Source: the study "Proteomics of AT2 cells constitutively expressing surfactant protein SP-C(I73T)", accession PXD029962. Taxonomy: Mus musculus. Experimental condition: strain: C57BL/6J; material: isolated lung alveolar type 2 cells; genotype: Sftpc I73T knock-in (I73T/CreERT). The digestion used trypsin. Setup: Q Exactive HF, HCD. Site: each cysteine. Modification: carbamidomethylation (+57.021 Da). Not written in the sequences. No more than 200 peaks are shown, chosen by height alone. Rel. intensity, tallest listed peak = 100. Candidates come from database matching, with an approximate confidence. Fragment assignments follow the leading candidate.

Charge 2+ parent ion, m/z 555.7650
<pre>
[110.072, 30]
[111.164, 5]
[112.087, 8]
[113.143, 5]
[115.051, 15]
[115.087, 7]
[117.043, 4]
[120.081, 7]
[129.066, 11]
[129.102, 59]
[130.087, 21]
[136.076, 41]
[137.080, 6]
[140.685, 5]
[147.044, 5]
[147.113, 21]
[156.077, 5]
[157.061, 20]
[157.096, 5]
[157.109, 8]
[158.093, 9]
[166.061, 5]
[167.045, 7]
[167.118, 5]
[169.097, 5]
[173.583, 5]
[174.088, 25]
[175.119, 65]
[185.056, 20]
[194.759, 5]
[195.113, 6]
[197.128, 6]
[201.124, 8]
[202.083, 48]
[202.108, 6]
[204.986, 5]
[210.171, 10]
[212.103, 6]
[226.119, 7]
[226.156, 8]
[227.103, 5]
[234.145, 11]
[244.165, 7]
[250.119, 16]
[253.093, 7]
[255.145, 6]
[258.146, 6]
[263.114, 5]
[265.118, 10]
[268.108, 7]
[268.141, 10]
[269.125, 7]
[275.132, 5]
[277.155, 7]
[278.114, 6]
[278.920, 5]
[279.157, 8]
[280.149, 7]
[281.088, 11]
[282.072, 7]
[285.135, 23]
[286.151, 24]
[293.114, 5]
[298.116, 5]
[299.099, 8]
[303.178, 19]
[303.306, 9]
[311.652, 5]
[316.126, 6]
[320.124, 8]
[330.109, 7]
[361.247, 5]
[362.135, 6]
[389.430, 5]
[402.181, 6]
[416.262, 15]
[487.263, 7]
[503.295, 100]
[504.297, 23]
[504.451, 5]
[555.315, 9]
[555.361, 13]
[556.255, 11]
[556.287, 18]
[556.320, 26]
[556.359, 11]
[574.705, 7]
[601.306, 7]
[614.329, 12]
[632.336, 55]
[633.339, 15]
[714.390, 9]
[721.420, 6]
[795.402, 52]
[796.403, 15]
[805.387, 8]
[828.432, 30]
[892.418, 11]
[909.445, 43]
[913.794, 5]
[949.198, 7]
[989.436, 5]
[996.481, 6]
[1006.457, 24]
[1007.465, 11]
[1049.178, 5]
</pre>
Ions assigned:
175.119,y1+
303.178,y2+
416.262,y3+
503.295,y4+
632.336,y5+
795.402,y6+
909.445,y7+
996.481,y8+
202.083,b2+
316.126,b3+
157.109,y1-H2O+
158.093,y1-NH3+
286.151,y2-NH3+
614.329,y5-H2O+
892.418,y7-NH3+
185.056,b2-NH3+
298.116,b3-H2O+
299.099,b3-NH3+
174.088,a2+
201.124,internal SI
250.119,internal NY-CO
265.118,internal YE-CO
278.114,internal NY
293.114,internal YE
112.087,imm(R-NH3)
136.076,imm(Y)
137.080,imm(Y) iso1
504.297,y4+ iso1
633.339,y5+ iso1
796.403,y6+ iso1
Match: NSNYESIQR, probability 99%
Molecular formula: C45H71N15O18 | Calculated monoisotopic mass: 1109.5102 Da | Precursor mass error: +4.8 ppm | Species: Mus musculus | Neutral mass: 1109.515 Da | Residues whose order the peaks leave open: none